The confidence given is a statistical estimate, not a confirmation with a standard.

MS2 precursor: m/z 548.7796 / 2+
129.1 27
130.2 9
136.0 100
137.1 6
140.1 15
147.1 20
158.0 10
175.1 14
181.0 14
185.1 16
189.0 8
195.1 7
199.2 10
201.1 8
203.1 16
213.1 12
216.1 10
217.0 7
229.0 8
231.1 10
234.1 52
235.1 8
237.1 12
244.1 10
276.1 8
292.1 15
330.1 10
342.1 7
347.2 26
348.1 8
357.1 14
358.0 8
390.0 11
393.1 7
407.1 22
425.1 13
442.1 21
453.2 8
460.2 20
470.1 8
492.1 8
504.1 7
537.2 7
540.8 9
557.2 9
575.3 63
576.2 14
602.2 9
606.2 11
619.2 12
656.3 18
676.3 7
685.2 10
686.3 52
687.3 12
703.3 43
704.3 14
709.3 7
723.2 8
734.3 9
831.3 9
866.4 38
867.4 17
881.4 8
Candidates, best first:
- ETYQDLLSK	firm, 99%
Mods: none | Mass error: -0.1 ppm | Share of listed intensity explained: 55% | Bond coverage: 7 of 8 | Protein match: Diaminopimelate decarboxylase (lysA, Q112C4) | Location: 452-460 | Species: Trichodesmium erythraeum
Ions assigned: 129.1: y1-H2O | 136.0: immonium Y | 147.1: y1 | 203.1: a2 | 213.1: b2-H2O | 231.1: b2 | 234.1: y2 | 347.2: y3 | 460.2: y4 | 504.1: b4-H2O | 575.3: y5 | 576.2: y5 isotope | 619.2: b5-H2O | 686.3: y6-NH3 | 687.3: y6-NH3 isotope | 703.3: y6 | 704.3: y6 isotope | 866.4: y7 | 867.4: y7 isotope

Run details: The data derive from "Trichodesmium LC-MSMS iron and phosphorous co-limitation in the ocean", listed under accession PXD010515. Taxon: Trichodesmium erythraeum IMS101. The sample: strain: IMS101. Enzyme used for proteolysis: trypsin. Spectra were acquired on Orbitrap Fusion. MS2 resolution: low (0.5 m/z tolerance).